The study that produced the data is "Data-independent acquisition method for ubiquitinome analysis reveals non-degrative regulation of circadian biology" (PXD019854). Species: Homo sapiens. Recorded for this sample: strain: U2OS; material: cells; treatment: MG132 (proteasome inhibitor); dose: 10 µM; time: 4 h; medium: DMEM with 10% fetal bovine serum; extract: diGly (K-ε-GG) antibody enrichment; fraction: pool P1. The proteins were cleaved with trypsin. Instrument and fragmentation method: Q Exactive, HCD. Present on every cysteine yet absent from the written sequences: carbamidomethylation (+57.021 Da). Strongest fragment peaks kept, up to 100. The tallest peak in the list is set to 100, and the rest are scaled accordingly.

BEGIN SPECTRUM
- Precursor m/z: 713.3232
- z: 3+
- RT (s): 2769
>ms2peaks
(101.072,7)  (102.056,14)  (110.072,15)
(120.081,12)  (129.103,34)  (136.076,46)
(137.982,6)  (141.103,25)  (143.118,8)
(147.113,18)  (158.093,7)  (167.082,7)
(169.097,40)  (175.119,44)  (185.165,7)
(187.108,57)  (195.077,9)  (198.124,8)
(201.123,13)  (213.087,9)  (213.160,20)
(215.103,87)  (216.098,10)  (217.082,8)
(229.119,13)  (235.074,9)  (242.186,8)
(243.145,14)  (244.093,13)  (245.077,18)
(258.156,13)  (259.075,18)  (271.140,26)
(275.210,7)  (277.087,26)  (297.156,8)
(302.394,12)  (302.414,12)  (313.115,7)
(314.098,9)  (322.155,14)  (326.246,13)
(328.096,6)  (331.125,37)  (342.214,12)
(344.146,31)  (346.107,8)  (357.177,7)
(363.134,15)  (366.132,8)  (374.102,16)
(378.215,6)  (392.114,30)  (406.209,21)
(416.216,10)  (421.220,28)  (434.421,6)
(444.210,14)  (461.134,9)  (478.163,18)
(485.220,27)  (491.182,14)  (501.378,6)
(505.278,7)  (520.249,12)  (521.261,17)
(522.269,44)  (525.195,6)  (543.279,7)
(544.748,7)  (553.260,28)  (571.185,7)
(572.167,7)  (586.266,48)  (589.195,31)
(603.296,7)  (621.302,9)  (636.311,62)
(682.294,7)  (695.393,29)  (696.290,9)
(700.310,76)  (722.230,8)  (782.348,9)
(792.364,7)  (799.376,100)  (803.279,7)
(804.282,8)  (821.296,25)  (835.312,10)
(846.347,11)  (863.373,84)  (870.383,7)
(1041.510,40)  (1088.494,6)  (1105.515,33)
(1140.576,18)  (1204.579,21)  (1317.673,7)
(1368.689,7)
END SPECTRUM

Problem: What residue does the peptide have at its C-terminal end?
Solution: Arginine, i.e. R.

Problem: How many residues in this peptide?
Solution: The peptide is 16 residues long.

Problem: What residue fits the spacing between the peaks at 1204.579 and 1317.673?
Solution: With a residue mass of 113.084, leucine or isoleucine (L/I) matches the gap of 113.094.

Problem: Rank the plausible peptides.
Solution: VDEM(ox)SQDIVK(gg)YNTYM(ox)R, 99%

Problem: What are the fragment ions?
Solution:
  101.072 imm(Q)
  102.056 imm(E)
  136.076 imm(Y)
  158.093 y1-NH3
  175.119 y1
  187.108 a2
  215.103 b2
  258.156 y2-CH4SO
  313.115 int(SQD-H2O)
  322.155 y2
  331.125 int(SQD)
  344.146 b3
  357.177 int(QDI)
  363.134 int(M(ox)SQ)
  374.102 int(DEM(ox)-H2O)
  392.114 int(DEM(ox))
  421.220 y3-CH4SO
  444.210 int(SQDI)
  478.163 int(M(ox)SQD)
  485.220 y3
  491.182 b4
  505.278 int(VK(gg)Y)
  520.249 int(K(gg)YN)
  521.261 y7-CH4SO²⁺
  522.269 y4-CH4SO
  544.748 y7-NH3²⁺
  553.260 y7²⁺
  586.266 y4
  621.302 int(K(gg)YNT)
  636.311 y5-CH4SO
  682.294 y5-H2O
  700.310 y5
  799.376 y6-CH4SO
  821.296 b7
  846.347 y6-NH3
  863.373 y6
  870.383 b8-CH4SO
  1041.510 y7-CH4SO
  1088.494 y7-NH3
  1105.515 y7
  1140.576 y8-CH4SO
  1204.579 y8
  1317.673 y9
  1368.689 y10-CH4SO

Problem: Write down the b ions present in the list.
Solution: b2, b3, b4 and b7.

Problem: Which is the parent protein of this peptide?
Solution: Eukaryotic translation initiation factor 3 subunit H (EIF3H, O15372), residues 250 to 265.